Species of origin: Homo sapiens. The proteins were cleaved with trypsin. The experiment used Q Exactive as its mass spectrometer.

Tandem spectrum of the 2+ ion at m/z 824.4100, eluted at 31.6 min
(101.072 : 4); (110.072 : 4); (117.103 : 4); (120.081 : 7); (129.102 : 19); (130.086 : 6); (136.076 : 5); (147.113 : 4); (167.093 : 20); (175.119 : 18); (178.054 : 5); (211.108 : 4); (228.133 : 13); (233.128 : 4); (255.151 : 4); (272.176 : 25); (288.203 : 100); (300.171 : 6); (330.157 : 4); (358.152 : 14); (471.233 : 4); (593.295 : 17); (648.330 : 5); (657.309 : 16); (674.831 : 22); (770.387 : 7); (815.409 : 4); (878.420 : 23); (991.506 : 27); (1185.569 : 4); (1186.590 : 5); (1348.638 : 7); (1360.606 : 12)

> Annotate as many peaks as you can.
175.119 y1 +R; 288.203 y2 +L; 648.330 y6; 878.420 y8 +TE; 991.506 y9 +L; 1185.569 y10 +H[Carbamidomethyl]; 593.295 y10^2; 1348.638 y11 +Y; 674.831 y11^2; 300.171 b2 +WI; 657.309 b4 +YH[Carbamidomethyl]; 770.387 b5 +L; 1360.606 b11; 272.176 a2; 815.409 prec-H2O^2; 330.157 int. YH[Carbamidomethyl]-CO; 358.152 int. YH[Carbamidomethyl]; 471.233 int. IYH[Carbamidomethyl]; 110.072 imm(H); 136.076 imm(Y)

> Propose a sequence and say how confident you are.
WIYH[Carbamidomethyl]LTEGSTDLR
Probability correct: 90%

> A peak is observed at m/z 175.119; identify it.
Assignment for m/z 175.119: y1, i.e. the last residue (R), charge 1+.